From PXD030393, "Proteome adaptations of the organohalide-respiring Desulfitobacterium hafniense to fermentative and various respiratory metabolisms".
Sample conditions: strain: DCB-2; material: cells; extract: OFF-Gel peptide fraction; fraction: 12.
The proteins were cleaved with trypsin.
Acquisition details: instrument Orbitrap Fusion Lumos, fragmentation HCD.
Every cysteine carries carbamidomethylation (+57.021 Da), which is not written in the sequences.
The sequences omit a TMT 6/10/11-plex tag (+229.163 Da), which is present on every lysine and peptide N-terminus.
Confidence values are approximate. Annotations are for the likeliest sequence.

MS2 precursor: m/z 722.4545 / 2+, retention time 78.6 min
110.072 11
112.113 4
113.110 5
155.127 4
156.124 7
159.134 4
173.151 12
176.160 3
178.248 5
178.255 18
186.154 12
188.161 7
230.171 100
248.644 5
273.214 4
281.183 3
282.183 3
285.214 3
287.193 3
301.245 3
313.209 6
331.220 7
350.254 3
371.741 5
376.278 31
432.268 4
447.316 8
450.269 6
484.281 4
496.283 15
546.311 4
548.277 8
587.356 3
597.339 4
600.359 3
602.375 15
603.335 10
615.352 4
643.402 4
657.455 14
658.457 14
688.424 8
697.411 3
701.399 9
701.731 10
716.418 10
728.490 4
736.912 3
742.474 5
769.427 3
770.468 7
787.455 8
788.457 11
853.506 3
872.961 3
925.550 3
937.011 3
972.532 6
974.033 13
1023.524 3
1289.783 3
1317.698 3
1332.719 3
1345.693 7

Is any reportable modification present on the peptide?
No, nothing to report.

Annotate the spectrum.
y1 +K = 376.278, y2 +A = 447.316, y4 +PL = 657.455, y5 +A = 728.490, b1 +T = 331.220, b2 +T = 432.268, b3 +N = 546.311, b4 +G = 603.335, b5 +L = 716.418, b6 +A = 787.455, a5 = 688.424, intact tag = 230.171

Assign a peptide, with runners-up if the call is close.
TTNGLAPLAK
Confidence: 99%
Alternatives: -

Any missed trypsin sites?
No missed sites.

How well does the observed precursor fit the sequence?
Error +5.7 ppm vs. calculated m/z 722.4504.

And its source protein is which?
Glyceraldehyde-3-phosphate dehydrogenase (Dhaf_2756, B8FWG9), residues 154 to 163.